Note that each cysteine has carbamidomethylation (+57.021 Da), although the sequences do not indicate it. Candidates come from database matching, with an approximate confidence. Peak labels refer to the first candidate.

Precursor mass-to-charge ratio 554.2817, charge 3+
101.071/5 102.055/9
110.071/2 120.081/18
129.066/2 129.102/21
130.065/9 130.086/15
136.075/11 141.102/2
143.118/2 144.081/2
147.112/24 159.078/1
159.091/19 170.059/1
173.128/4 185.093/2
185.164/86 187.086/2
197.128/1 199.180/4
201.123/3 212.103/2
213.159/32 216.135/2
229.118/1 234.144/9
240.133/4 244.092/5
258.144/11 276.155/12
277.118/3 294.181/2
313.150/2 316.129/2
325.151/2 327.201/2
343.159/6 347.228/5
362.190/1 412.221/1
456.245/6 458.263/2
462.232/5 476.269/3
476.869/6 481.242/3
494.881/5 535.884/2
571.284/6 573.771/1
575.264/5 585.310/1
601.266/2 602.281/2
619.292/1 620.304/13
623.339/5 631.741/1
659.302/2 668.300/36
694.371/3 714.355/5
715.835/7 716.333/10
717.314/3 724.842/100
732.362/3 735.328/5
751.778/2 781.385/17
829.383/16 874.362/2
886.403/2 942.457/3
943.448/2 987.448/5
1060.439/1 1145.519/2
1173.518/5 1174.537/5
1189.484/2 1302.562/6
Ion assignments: 102.055: immonium E, 129.102: y1-H2O, 130.086: y1-NH3, 147.112: y1, 159.078: int(GT), 159.091: immonium W, 185.164: a2, 213.159: b2, 258.144: y2-H2O, 276.155: y2, 316.129: int(WE), 462.232: y3, 575.264: y9^2, 585.310: int(IWRE), 620.304: y5, 668.300: y10^2, 715.835: y11-H2O^2, 716.333: y11-NH3^2, 717.314: y6-H2O, 724.842: y11^2, 735.328: y6, 781.385: y12^2
Putative peptide: VIIWREEN[Deamidated]GTWEK (99%)
Taxon: Homo sapiens
Stretches of unproven order: R5-E7, G9-T10

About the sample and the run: The biological source of the sample is Homo sapiens. Conditions of this sample: material: colorectal tissue, microdissected cells (FFPE); clinical group: normal mucosa. Protein cleavage by trypsin. Fragmentation = HCD.